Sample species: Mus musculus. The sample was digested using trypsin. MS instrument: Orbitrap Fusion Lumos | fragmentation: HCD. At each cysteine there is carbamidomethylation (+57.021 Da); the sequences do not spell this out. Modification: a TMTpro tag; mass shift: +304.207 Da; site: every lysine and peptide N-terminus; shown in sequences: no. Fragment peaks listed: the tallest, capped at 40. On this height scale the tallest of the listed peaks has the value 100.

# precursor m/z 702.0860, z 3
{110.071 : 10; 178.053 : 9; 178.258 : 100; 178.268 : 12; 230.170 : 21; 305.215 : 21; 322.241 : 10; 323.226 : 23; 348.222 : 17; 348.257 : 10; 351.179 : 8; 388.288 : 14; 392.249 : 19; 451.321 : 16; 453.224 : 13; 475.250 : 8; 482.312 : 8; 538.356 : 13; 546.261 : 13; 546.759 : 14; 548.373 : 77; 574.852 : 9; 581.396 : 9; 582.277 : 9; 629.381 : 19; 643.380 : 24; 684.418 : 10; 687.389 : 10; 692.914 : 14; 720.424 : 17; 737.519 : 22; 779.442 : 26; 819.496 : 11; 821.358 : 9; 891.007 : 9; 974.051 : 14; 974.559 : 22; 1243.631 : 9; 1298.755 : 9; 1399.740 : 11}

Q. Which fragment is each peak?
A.
m/z 110.07: H immonium
m/z 305.22: cleaved tag
m/z 351.18: int GHVG
m/z 451.32: y(1)
m/z 482.31: b(3)(2+)
m/z 548.37: y(2)
m/z 574.85: b(6)(2+)
m/z 643.38: b(7)(2+)
m/z 692.91: b(8)(2+)
m/z 720.42: y(4)
m/z 737.52: b(1)
m/z 819.50: y(5)

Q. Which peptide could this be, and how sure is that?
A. KPEGAGHVGDPK
Confidence in the match: confident, 99%

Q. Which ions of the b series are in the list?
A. b1, b3, b6, b7 and b8.

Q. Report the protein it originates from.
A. RIKEN cDNA 2200002D01 gene (2200002D01Rik, Q9D809), residues 15 to 26; it is shared, with other genes numbering 1.

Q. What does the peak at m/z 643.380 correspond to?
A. The ion observed at m/z 643.380 is b(7)(2+). It represents the first 7 residues (KPEGAGH), charge 2+.